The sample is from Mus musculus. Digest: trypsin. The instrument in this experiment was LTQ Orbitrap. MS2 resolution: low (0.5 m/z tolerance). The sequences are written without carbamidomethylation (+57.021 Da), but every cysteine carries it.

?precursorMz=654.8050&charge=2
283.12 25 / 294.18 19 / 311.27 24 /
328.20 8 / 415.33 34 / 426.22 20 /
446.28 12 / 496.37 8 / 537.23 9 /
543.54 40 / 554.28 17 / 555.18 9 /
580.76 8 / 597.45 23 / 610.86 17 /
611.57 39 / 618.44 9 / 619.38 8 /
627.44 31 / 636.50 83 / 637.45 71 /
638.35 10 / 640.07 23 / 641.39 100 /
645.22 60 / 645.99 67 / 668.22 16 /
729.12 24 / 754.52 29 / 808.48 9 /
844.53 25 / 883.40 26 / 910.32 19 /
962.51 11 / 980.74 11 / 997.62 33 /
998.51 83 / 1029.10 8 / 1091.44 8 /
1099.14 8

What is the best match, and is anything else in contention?
- YFDEISQDTGK(+6) | 99%

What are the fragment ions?
a_2 = 283.12 | y_3-NH3 or b_2-NH3 = 294.18 | y_3 or b_2 = 311.27 | b_3 or y_4 = 426.22 | b_4-H2O = 537.23 | y_5 = 554.28 | y_6 = 641.39 | precursor-H2O^2 = 645.99 | b_5 = 668.22 | y_7 = 754.52 | b_7 or y_8 = 883.40 | y_9 = 998.51

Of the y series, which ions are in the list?
y5, y6, y7 and y9.

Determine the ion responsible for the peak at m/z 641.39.
The signal at m/z 641.39 corresponds to y_6, namely the last 6 residues (SQDTGK), charge 1+.